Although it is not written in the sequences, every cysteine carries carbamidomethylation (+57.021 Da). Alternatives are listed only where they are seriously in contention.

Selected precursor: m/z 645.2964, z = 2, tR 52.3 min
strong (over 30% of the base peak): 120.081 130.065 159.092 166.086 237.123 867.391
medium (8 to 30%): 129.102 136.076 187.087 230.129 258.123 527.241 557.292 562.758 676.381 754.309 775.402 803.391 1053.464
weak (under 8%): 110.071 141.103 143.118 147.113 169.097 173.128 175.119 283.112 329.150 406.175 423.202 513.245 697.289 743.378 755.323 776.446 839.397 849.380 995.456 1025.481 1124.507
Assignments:
y1: 166.086
y2: 237.123
y3: 423.202
b5: 697.289
b6: 754.309
b7: 867.391
b8: 1053.464
b8++: 527.241
b9: 1124.507
b9++: 562.758
b7-CH4SO: 803.391
b7-H2O: 849.380
a2: 283.112
a7: 839.397
a8: 1025.481
internal-WA-CO: 230.129
internal-WA: 258.123
imm. F: 120.081
imm. Y: 136.076
imm. W: 159.092
Leading candidate: M(ox)YKEEGIWAF 0.99
PTMs: oxidation on M1 | Chemical formula: C61H84N12O17S | Calculated mass: 1288.5798 Da | Residues the ladder does not order: M1-E5

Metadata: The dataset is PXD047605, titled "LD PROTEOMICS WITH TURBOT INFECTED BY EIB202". The material is from Scophthalmus maximus. The sample: material: liver lipid droplets; time: 48 hours post-injection; treatment: PBS injection (control). The proteins underwent trypsin digestion. Note that the data were acquired on Q Exactive HF with HCD fragmentation.